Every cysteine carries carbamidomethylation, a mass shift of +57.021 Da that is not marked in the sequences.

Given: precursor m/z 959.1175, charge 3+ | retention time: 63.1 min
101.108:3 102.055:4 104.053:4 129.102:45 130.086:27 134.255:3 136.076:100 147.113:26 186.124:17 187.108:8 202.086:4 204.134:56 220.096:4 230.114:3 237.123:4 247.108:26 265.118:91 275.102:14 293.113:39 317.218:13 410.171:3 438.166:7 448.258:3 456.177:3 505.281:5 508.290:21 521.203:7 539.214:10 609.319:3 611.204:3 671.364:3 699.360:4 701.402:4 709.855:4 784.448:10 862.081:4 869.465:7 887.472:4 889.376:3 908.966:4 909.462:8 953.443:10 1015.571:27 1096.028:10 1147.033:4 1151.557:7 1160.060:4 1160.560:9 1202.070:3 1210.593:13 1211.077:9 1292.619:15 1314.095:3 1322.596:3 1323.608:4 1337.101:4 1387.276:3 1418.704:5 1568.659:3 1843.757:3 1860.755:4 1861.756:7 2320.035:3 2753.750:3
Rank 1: EYYTQNMEREISNSDGTRPVGMLGK 0.99
PTMs: none; Protein match: Pre-mRNA-splicing factor RBM22 (Rbm22, Q8BHS3); Measured neutral mass: 2874.331 Da; Residues whose order the peaks leave open: E1-Y2, N6-E8, R9-I11, S12-N13, S14-D15, G16-R18, P19-V20
What each peak is:
immonium K	101.108
a1	102.055
immonium M	104.053
y1-H2O	129.102
y1-NH3	130.086
immonium Y	136.076
y1	147.113
y2-H2O	186.124
y2-NH3	187.108
y2	204.134
internal TQ	230.114
a2	265.118
b2-H2O	275.102
b2	293.113
y3	317.218
b3-H2O	438.166
y4	448.258
b3	456.177
y5	505.281
y10^2	508.290
b4-H2O	539.214
y12^2	609.319
y7	701.402
y14^2	709.855
y17^2	908.966
p-NH3^3	953.443
y10	1015.571
y20^2	1096.028
y21-NH3^2	1151.557
y21^2	1160.060
y21^2 iso1	1160.560
y22-NH3^2	1202.070
y22^2	1210.593
y14	1418.704
b15-NH3	1843.757
b15	1860.755
b15 iso1	1861.756

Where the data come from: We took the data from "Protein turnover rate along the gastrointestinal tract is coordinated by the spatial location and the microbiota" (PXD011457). Taxon: Mus musculus. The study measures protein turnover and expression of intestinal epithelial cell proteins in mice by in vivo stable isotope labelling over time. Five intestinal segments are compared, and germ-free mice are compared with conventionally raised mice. Protein digestion was performed with trypsin. Fragmentation = HCD.